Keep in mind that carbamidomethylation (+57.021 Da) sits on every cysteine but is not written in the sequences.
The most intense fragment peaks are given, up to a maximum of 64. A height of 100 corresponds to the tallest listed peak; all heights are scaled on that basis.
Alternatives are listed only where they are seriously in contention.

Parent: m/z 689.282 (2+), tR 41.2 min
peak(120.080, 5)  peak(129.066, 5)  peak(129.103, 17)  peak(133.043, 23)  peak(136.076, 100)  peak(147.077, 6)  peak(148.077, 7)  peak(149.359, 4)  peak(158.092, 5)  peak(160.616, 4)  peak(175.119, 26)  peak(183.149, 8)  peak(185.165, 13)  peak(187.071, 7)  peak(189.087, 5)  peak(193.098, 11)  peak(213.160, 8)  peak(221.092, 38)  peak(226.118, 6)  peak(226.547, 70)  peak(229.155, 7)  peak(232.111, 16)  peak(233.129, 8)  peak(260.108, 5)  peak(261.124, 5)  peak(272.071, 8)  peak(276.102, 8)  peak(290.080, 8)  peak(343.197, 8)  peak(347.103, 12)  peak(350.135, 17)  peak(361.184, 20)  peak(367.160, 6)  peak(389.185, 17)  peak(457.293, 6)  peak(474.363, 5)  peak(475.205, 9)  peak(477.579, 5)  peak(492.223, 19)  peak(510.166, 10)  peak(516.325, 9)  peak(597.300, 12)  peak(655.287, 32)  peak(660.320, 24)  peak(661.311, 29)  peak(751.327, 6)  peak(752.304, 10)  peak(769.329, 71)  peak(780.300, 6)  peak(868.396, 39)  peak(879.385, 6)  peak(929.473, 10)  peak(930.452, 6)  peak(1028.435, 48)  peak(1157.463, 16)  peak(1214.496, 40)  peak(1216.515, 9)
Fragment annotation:
* 136.08 = imm. Y
* 769.33 = y(6)
* 1028.44 = y(8)
* 1214.50 = y(10)
* 868.40 = y(7)
* 221.09 = b(2)
* 655.29 = y(5)
* 175.12 = y(1)
* 133.04 = imm. C(cam)
* 361.18 = y(3)
* 492.22 = y(4)
* 350.14 = b(3)
* 232.11 = int(CV-28)
* 1157.46 = y(9)
* 347.10 = int(GEC)
* 193.10 = a(2)
* 752.30 = y(6)-17
* 510.17 = b(4)
* 290.08 = int(EC)
* 272.07 = int(EC-18)
* 187.07 = int(GE)
* 751.33 = y(6)-18
* 260.11 = int(CV)
* 158.09 = y(1)-17
First choice: YGECVNYMGER
Confidence: confident
Lower-ranked matches: none in contention
PTMs: only the fixed ones
Formula: C57H84N16O20S2
Monoisotopic mass: 1376.5489 Da
Backbone bonds with an ion: 9 of 10
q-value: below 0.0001
Species: Fervidobacterium pennivorans
Observed mass: 1376.549 Da

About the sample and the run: The sample was prepared from Fervidobacterium pennivorans DSM 9078. enzyme=trypsin. Instrument = Orbitrap Exploris 480.